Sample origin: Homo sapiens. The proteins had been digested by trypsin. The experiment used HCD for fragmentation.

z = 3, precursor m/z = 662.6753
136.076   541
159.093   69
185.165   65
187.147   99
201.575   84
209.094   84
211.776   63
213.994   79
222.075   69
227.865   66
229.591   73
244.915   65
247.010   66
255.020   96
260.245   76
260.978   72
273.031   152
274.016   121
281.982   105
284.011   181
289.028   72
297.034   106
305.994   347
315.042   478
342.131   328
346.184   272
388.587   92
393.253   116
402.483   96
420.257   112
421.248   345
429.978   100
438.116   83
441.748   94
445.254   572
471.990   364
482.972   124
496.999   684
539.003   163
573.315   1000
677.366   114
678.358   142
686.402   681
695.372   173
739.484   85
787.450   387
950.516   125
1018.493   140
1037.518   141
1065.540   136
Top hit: QPLVEQPEDYTLQVNGR
Estimated confidence: 99%
Other candidates: none
Theoretical neutral mass: 1984.9854 Da
Share of listed intensity explained: 52%
Protein: Phosphatidylinositol 4,5-bisphosphate 3-kinase catalytic subunit delta isoform (PIK3CD, O00329)
Observed mass: 1985.004 Da
Stretches of unproven order: Q1-Q6, P7-E8, N15-R17
Explained peaks:
346.184 y3
445.254 y4
573.315 y5
686.402 y6
787.450 y7
950.516 y8
1065.540 y9
695.372 b6
209.094 b2-NH3
420.257 b4-H2O
421.248 b4-NH3
677.366 b6-H2O
678.358 b6-NH3
1018.493 b9-H2O
342.131 int PED
136.076 imm(Y)